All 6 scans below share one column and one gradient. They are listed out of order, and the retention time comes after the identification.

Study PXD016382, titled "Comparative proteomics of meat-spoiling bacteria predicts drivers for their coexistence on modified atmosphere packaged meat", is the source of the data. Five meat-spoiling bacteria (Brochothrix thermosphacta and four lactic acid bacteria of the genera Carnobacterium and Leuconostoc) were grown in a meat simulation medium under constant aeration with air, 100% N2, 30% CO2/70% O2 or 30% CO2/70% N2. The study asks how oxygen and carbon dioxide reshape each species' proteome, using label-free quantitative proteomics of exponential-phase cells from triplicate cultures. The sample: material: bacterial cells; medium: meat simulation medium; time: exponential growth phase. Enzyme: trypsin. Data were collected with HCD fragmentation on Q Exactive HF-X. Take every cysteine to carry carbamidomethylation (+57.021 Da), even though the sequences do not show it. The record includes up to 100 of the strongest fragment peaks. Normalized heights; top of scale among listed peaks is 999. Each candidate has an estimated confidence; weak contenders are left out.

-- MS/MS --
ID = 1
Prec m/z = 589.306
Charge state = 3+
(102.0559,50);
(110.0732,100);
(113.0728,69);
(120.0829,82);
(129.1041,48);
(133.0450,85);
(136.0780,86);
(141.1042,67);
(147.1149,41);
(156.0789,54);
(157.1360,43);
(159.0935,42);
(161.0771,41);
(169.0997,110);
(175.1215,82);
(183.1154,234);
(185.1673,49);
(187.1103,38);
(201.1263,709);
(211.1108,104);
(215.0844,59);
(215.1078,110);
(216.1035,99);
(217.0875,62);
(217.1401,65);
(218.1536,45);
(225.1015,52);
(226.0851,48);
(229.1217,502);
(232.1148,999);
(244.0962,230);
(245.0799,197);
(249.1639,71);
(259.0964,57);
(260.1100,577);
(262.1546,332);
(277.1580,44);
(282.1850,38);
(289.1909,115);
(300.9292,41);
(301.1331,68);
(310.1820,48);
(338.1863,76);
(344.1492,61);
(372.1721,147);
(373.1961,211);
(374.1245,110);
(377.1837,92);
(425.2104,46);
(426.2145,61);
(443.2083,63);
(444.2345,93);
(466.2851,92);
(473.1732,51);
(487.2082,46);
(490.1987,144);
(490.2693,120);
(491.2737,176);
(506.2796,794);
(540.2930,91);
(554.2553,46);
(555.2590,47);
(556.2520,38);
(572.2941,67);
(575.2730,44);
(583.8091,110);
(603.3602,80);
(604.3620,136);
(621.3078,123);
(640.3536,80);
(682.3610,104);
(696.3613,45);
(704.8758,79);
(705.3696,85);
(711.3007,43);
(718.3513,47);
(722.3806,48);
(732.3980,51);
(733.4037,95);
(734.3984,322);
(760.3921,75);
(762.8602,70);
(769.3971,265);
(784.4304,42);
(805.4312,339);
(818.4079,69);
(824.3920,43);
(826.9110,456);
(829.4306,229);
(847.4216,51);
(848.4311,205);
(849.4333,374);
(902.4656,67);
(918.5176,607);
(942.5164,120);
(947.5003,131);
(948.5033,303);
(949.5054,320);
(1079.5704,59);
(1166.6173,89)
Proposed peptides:
- IDEEISHIFSEYRK 99%
Fragment ions: 102.0559 -> immonium E; 110.0732 -> immonium H; 120.0829 -> immonium F; 129.1041 -> y1-H2O; 136.0780 -> immonium Y; 147.1149 -> y1; 201.1263 -> a2; 211.1108 -> b2-H2O; 229.1217 -> b2; 338.1863 -> int. ISH; 374.1245 -> int. DEE; 466.2851 -> y3; 487.2082 -> b4; 540.2930 -> y8 2+; 583.8091 -> y9 2+; 640.3536 -> y10 2+; 682.3610 -> y5; 696.3613 -> y11-NH3 2+; 704.8758 -> y11 2+; 760.3921 -> y12-H2O 2+; 769.3971 -> y12 2+; 824.3920 -> b7; 826.9110 -> y13 2+; 829.4306 -> y6; 942.5164 -> y7; 1079.5704 -> y8; 1166.6173 -> y9
tR = 48.3 min

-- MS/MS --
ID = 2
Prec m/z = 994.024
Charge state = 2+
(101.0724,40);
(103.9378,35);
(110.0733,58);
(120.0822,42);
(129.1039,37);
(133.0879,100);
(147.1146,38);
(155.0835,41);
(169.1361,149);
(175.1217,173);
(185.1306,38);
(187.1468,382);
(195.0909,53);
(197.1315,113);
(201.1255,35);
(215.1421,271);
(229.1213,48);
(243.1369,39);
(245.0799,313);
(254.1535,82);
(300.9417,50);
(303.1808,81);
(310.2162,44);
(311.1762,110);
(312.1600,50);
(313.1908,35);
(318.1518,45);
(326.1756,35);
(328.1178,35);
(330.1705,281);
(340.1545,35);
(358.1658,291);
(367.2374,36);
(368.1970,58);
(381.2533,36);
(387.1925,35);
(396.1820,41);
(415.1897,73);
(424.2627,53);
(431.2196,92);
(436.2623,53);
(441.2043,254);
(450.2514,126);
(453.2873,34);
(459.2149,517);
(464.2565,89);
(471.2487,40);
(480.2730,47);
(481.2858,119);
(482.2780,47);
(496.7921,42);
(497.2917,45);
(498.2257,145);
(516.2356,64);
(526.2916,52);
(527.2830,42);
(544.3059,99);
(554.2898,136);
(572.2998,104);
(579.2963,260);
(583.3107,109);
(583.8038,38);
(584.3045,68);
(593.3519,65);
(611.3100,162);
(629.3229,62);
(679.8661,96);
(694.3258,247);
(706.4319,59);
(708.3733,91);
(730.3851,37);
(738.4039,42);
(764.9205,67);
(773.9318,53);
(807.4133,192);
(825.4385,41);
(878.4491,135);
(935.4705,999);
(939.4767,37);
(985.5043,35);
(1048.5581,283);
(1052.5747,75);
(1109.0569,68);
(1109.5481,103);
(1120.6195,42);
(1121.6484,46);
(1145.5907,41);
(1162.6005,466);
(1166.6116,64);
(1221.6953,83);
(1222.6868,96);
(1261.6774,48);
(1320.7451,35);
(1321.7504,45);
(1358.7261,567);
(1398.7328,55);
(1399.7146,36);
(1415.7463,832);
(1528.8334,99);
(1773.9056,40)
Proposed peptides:
- TIDELGPVNIGAIDEFQR 99%
Fragment ions: 101.0724 -> immonium Q; 120.0822 -> immonium F; 155.0835 -> int. GP; 175.1217 -> y1; 185.1306 -> int. AI; 187.1468 -> a2; 197.1315 -> b2-H2O; 201.1255 -> int. ID-CO; 215.1421 -> b2; 229.1213 -> int. ID; 243.1369 -> int. EL; 245.0799 -> int. DE; 254.1535 -> int. GPV; 303.1808 -> y2; 311.1762 -> int. PVN; 312.1600 -> b3-H2O; 330.1705 -> b3; 340.1545 -> int. IDE-H2O; 358.1658 -> int. IDE; 367.2374 -> int. LGPV; 368.1970 -> int. GPVN; 415.1897 -> int. DELG; 424.2627 -> int. PVNI; 431.2196 -> a4; 441.2043 -> b4-H2O; 450.2514 -> y3; 459.2149 -> b4; 471.2487 -> int. IDEL; 481.2858 -> int. PVNIG; 544.3059 -> a5; 554.2898 -> b5-H2O; 572.2998 -> b5; 579.2963 -> y4; 611.3100 -> b6-H2O; 629.3229 -> b6; 679.8661 -> y12 2+; 694.3258 -> y5; 708.3733 -> y13 2+; 764.9205 -> y14 2+; 807.4133 -> y6; 878.4491 -> y7; 935.4705 -> y8; 985.5043 -> precursor-NH3 2+; 1048.5581 -> y9; 1052.5747 -> b10; 1162.6005 -> y10; 1261.6774 -> y11; 1358.7261 -> y12; 1398.7328 -> y13-NH3; 1415.7463 -> y13; 1528.8334 -> y14
tR = 58.5 min

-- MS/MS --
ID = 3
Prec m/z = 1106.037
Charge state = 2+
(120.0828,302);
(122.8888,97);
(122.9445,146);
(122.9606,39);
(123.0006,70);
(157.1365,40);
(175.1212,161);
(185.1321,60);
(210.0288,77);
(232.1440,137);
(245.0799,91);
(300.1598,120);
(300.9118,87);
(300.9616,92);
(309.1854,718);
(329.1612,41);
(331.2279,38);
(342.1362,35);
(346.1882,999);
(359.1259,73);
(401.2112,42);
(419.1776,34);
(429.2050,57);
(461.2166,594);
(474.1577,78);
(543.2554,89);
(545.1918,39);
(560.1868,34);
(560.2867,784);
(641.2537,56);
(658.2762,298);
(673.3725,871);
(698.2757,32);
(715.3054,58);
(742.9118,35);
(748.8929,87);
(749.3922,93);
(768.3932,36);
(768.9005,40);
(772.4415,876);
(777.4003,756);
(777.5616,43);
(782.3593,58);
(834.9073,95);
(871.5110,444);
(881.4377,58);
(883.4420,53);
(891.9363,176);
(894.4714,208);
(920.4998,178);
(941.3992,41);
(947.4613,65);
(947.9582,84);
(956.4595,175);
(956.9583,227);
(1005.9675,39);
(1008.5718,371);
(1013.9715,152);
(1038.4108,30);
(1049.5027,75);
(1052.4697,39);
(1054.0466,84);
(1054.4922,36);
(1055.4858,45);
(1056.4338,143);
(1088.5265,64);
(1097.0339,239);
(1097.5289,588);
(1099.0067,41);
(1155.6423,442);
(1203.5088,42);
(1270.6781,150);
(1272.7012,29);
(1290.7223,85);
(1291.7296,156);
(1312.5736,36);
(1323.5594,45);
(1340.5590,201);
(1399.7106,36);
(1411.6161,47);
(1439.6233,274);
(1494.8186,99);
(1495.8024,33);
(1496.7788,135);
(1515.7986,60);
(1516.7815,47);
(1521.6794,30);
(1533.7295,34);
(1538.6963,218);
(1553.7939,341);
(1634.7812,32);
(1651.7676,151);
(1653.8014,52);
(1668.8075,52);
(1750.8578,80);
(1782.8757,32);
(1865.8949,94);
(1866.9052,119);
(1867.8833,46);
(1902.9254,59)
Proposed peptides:
- LADENDGPEDFHVVIVDNGR 99%
Fragment ions: 120.0828 -> immonium F; 157.1365 -> a2; 175.1212 -> y1; 185.1321 -> b2; 232.1440 -> y2; 245.0799 -> int. DE; 300.1598 -> b3; 329.1612 -> y3-NH3; 342.1362 -> int. PED; 346.1882 -> y3; 359.1259 -> int. DEN; 401.2112 -> a4; 429.2050 -> b4; 461.2166 -> y4; 543.2554 -> y5-NH3; 560.2867 -> y5; 641.2537 -> b6-NH3; 658.2762 -> b6; 673.3725 -> y6; 698.2757 -> b7-NH3; 715.3054 -> b7; 748.8929 -> y13 2+; 749.3922 -> y13 2+ iso1; 768.3932 -> y14-H2O 2+; 768.9005 -> y14-H2O 2+ iso1; 772.4415 -> y7; 777.4003 -> y14 2+; 834.9073 -> y15 2+; 871.5110 -> y8; 891.9363 -> y16 2+; 941.3992 -> b9; 947.4613 -> y17-H2O 2+; 947.9582 -> y17-H2O 2+ iso1; 956.4595 -> y17 2+; 956.9583 -> y17 2+ iso1; 1008.5718 -> y9; 1013.9715 -> y18 2+; 1038.4108 -> b10-H2O; 1056.4338 -> b10; 1097.0339 -> precursor-H2O 2+; 1097.5289 -> precursor-NH3 2+; 1155.6423 -> y10; 1270.6781 -> y11; 1340.5590 -> b12; 1399.7106 -> y12; 1439.6233 -> b13; 1496.7788 -> y13; 1521.6794 -> b14-NH3; 1538.6963 -> b14; 1553.7939 -> y14; 1668.8075 -> y15; 1750.8578 -> b16; 1782.8757 -> y16; 1865.8949 -> b17; 1866.9052 -> b17 iso1
tR = 48.4 min

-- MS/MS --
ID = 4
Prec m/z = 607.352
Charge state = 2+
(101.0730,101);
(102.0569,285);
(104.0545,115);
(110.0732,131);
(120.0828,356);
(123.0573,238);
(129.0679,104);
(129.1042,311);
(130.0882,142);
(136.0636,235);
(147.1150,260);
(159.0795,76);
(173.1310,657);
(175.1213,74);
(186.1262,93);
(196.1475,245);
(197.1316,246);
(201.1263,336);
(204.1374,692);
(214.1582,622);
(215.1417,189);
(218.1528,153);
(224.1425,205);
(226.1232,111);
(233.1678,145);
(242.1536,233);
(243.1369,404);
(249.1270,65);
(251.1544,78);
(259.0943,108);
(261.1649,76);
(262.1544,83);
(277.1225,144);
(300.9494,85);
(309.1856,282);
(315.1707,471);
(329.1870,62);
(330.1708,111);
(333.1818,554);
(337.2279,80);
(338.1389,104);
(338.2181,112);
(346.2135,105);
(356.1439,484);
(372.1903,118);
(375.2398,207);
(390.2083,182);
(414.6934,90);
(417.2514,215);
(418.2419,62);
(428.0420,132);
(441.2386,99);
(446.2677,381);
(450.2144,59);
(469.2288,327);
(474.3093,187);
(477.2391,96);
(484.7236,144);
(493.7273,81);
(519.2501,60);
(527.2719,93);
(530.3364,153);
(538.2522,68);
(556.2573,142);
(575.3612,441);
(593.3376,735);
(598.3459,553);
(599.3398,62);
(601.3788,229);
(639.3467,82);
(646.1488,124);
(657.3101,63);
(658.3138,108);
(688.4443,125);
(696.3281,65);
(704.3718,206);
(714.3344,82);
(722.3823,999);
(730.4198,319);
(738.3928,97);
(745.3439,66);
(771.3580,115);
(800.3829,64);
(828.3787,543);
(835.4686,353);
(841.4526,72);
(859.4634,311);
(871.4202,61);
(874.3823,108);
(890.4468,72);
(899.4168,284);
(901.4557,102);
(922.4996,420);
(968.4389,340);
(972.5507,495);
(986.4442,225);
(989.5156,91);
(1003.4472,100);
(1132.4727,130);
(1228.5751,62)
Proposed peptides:
- QILEEALAQAK 99%
Fragment ions: 101.0730 -> a1; 102.0569 -> immonium E; 129.1042 -> y1-H2O; 130.0882 -> y1-NH3; 147.1150 -> y1; 201.1263 -> y2-NH3; 214.1582 -> a2; 218.1528 -> y2; 224.1425 -> b2-H2O; 242.1536 -> b2; 329.1870 -> y3-NH3; 337.2279 -> b3-H2O; 346.2135 -> y3; 417.2514 -> y4; 530.3364 -> y5; 598.3459 -> precursor-H2O 2+; 601.3788 -> y6; 730.4198 -> y7; 841.4526 -> y8-H2O; 859.4634 -> y8; 972.5507 -> y9
Further peaks fit a co-eluting peptide: MSHISTGGGASLEFIEGK, 3+, precursor 607.64. Ions: 204.1374 -> y2; 333.1818 -> y3; 356.1439 -> b3; 446.2677 -> y4; 469.2288 -> b4; 593.3376 -> y5; 657.3101 -> b6; 714.3344 -> b7; 722.3823 -> y6; 771.3580 -> b8; 828.3787 -> b9; 835.4686 -> y7; 899.4168 -> b10; 922.4996 -> y8; 986.4442 -> b11; 1228.5751 -> b13
tR = 47.1 min

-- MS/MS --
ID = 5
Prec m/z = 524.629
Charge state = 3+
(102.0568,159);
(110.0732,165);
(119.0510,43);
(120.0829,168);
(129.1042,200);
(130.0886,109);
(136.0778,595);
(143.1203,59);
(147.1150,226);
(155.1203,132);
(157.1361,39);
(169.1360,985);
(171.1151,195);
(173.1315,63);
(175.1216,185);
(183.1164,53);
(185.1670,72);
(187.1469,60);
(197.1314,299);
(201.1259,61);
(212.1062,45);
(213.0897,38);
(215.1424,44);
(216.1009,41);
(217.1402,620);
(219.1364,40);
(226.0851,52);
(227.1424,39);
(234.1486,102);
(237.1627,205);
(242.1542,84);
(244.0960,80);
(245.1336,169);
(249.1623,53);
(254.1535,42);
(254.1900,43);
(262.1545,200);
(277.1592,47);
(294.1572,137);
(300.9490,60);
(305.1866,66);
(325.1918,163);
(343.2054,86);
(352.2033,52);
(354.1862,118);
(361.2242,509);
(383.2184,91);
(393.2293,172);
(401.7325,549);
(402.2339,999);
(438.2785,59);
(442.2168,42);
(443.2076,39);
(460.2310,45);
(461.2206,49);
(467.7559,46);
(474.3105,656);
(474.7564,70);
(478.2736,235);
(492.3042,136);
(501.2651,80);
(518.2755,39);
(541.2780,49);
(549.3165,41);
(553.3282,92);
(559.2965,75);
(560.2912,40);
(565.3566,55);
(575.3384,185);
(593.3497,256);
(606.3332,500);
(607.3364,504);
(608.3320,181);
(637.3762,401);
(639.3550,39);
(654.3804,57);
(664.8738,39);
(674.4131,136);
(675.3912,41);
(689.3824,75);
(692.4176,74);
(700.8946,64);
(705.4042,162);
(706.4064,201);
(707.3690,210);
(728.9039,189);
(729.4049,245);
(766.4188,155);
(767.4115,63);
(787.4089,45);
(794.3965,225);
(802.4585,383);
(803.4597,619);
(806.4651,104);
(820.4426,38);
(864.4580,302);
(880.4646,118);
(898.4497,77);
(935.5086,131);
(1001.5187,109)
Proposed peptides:
- GVHVVTVNEYLVSR 99%
Fragment ions: 102.0568 -> immonium E; 110.0732 -> immonium H; 129.1042 -> a2; 136.0778 -> immonium Y; 175.1216 -> y1; 262.1545 -> y2; 294.1572 -> b3; 361.2242 -> y3; 393.2293 -> b4; 474.3105 -> y4; 492.3042 -> b5; 541.2780 -> b10-NH3 2+; 565.3566 -> a6; 575.3384 -> b6-H2O; 593.3497 -> b6; 606.3332 -> b11 2+; 637.3762 -> y5; 674.4131 -> b7-H2O; 692.4176 -> b7; 766.4188 -> y6; 806.4651 -> b8; 880.4646 -> y7; 935.5086 -> b9
Further peaks fit a co-eluting peptide: IGALTIHPEAYVASK, 3+, precursor 523.97. Ions: 147.1150 -> y1; 171.1151 -> b2; 234.1486 -> y2; 242.1542 -> b3; 305.1866 -> y3; 864.4580 -> y8; 1001.5187 -> y9
tR = 45.3 min

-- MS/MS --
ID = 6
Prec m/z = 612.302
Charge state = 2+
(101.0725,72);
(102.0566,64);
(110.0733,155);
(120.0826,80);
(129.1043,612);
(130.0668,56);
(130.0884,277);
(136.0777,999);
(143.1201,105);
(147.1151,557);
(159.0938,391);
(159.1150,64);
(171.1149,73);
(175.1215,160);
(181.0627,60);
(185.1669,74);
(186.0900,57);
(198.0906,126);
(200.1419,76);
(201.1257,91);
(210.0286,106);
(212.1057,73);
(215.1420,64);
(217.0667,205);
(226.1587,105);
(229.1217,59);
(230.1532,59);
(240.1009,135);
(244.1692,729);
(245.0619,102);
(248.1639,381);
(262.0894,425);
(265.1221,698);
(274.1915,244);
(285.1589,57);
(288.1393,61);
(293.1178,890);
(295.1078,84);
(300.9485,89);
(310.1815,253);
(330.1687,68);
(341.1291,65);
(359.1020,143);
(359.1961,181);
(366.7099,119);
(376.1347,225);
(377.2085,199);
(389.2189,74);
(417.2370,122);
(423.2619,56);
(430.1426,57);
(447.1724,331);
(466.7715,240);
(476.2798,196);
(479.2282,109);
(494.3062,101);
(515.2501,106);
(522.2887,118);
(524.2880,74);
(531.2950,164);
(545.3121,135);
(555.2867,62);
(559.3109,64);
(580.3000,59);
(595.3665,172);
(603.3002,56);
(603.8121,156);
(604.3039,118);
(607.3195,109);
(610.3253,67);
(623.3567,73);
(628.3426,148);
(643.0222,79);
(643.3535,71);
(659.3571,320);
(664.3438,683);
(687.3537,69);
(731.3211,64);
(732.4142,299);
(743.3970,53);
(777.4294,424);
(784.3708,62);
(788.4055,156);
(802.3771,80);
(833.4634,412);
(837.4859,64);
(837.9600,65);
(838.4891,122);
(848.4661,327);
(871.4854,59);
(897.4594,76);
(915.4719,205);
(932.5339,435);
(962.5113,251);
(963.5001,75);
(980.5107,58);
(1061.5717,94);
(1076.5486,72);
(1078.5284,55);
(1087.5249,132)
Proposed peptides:
- M[Oxidation]NNALGMVETK 99%
Fragment ions: 102.0566 -> immonium E; 129.1043 -> y1-H2O; 130.0884 -> y1-NH3; 147.1151 -> y1; 198.0906 -> b2-CH4SO; 230.1532 -> y2-H2O; 245.0619 -> b2-NH3; 248.1639 -> y2; 262.0894 -> b2; 288.1393 -> int. GMV; 330.1687 -> int. VET; 359.1961 -> y3-H2O; 376.1347 -> b3; 377.2085 -> y3; 389.2189 -> y7 2+; 430.1426 -> b4-NH3; 447.1724 -> b4; 476.2798 -> y4; 580.3000 -> precursor-CH4SO 2+; 603.3002 -> precursor-H2O 2+; 607.3195 -> y5; 664.3438 -> y6; 777.4294 -> y7; 848.4661 -> y8; 962.5113 -> y9; 1076.5486 -> y10
tR = 39.2 min